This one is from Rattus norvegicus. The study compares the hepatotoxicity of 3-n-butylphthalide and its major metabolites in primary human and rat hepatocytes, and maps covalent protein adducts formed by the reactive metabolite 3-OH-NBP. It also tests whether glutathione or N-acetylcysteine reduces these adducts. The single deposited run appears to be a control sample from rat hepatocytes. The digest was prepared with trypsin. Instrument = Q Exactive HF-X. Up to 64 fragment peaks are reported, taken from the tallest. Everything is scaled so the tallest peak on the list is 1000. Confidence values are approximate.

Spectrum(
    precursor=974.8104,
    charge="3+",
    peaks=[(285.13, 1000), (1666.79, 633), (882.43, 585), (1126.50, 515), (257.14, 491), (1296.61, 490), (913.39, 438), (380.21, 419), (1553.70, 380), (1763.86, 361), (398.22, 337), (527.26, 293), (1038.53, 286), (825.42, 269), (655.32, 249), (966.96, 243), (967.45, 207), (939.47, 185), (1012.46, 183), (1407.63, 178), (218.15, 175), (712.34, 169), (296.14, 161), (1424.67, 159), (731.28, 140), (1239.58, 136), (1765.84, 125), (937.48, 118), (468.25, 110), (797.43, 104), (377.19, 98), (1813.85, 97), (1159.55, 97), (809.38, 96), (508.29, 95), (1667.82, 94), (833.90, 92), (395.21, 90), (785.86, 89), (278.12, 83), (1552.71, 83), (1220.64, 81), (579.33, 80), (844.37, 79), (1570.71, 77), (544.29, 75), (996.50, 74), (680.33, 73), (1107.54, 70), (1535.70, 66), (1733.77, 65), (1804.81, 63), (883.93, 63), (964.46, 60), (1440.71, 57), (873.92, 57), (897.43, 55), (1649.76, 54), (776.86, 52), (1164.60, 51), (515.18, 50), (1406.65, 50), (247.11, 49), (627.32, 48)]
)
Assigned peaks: 680.33 y5, 809.38 y6, 937.48 y7, 1164.60 y9, 1440.71 y11, 1666.79 y13, 833.90 y13²⁺, 1763.86 y14, 882.43 y14²⁺, 296.14 b3, 395.21 b4, 508.29 b5, 579.33 b6, 897.43 b9, 996.50 b10, 1159.55 b11, 712.34 y11-NH3²⁺, 1552.71 y12-NH3, 776.86 y12-NH3²⁺, 1649.76 y13-NH3, 873.92 y14-NH3²⁺, 1424.67 y24-NH3²⁺, 278.12 b3-H2O, 377.19 b4-H2O, 1239.58 b12-NH3
Suggested sequence: GHTVLAGM[+15.9949]NVYPPEFENIKEEYNVR
Conf.: 0.99
Mods: oxidation on M8
Elemental formula: C130H196N34O41S
Share of listed intensity explained: 31%
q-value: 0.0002
Protein's organism: Rattus norvegicus
Observed mass: 2921.409 Da
Order not shown by the fragments: G1-T3, G7-N9, P13-E14, F15-E16, N17-I18, E21-R25